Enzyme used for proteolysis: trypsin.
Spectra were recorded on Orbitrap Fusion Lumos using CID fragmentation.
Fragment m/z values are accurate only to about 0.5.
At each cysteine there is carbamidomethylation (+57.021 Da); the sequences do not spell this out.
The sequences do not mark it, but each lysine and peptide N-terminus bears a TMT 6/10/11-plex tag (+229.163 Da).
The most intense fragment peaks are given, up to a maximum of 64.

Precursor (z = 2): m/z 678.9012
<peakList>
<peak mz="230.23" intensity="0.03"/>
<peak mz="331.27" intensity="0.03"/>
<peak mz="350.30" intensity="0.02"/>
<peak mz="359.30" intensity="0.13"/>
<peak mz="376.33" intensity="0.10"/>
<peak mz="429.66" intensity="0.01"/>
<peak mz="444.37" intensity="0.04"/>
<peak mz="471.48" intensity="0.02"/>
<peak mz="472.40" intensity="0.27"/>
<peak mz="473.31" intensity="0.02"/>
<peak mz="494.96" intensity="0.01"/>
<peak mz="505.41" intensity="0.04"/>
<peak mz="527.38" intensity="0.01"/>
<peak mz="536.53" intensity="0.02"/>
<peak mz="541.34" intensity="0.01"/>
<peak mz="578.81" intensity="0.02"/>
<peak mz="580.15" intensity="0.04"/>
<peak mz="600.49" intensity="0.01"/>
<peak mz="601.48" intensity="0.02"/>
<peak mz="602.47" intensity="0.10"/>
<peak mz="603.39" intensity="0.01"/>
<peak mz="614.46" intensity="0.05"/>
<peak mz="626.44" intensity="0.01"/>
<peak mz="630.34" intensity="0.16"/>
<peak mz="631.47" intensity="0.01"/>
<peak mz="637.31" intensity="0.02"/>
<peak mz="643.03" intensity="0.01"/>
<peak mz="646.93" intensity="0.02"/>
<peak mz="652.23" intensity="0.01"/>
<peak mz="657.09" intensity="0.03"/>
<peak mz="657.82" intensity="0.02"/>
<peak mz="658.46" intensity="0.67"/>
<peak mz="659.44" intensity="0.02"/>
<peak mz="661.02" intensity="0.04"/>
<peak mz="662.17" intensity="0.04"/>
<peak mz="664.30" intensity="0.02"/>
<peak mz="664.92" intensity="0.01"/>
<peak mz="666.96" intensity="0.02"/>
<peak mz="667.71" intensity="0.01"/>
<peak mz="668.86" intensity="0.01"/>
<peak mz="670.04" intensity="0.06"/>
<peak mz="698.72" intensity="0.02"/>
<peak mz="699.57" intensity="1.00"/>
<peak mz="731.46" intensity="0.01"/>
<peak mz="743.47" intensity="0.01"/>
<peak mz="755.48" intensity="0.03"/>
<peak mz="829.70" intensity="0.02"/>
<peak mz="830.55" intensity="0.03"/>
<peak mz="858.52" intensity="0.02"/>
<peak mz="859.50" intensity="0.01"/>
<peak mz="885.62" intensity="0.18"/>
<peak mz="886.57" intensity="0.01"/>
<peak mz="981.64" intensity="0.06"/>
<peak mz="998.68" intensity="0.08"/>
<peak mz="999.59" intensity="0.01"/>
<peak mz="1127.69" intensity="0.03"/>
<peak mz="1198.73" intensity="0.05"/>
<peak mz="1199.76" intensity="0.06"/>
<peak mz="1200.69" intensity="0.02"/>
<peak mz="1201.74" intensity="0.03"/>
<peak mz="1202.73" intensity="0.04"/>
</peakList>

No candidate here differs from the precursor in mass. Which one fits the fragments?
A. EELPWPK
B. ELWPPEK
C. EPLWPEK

B = ELWPPEK. The matched b and y ions number 8 for A, 12 for B and 7 for C.

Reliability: 99%
Labelled peaks: y4 (699.57), b3 (658.46), b2 (472.40), y5 (885.62), a3 (630.34), b1 (359.30), y1 (376.33), y3 (602.47), y6 (998.68), p-H2O++ (670.04), y2 (505.41), a2 (444.37), a1 (331.27), b4 (755.48), b2 M+1 (473.31), b3 M+1 (659.44), y6 M+1 (999.59), y3 M+1 (603.39), y5 M+1 (886.57)